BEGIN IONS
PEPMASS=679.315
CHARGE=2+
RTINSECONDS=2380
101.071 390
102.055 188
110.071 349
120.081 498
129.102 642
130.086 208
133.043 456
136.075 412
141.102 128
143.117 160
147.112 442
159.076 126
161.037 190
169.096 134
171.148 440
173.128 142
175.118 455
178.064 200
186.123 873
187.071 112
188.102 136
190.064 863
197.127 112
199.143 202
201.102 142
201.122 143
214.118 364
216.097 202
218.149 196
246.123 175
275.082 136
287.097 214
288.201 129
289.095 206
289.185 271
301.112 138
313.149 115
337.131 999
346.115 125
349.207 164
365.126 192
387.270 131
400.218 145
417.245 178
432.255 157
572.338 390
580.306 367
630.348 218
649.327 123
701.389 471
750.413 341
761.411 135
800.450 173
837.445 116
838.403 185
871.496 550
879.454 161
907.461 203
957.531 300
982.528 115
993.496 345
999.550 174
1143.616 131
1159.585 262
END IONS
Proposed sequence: [Carbamidomethyl]-C[Carbamidomethyl]FNEGLYQAAK (confidence 0.60)
Observed mass: 1356.615 Da
Peak identities:
| m/z | ion |
|---|---|
| 101.07 | imm Q |
| 102.06 | imm E |
| 120.08 | imm F |
| 129.10 | y1-H2O |
| 130.09 | y1-NH3 |
| 133.04 | imm C(cam) |
| 136.08 | imm Y |
| 147.11 | y1 |
| 190.06 | a1 |
| 201.12 | y2-NH3 |
| 218.15 | y2 |
| 289.19 | y3 |
| 301.11 | internal NEG |
| 337.13 | a2 |
| 365.13 | b2 |
| 400.22 | y4-NH3 |
| 417.25 | y4 |
| 580.31 | y5 |
| 750.41 | y7 |
| 879.45 | y8 |
| 993.50 | y9 |

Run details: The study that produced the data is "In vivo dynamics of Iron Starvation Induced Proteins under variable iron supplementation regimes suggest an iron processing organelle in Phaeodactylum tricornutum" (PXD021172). The sample is from Phaeodactylum tricornutum. Sample details: material: cells. Peptides were generated by digestion with trypsin. Tandem mass spectra were obtained on Q Exactive Plus.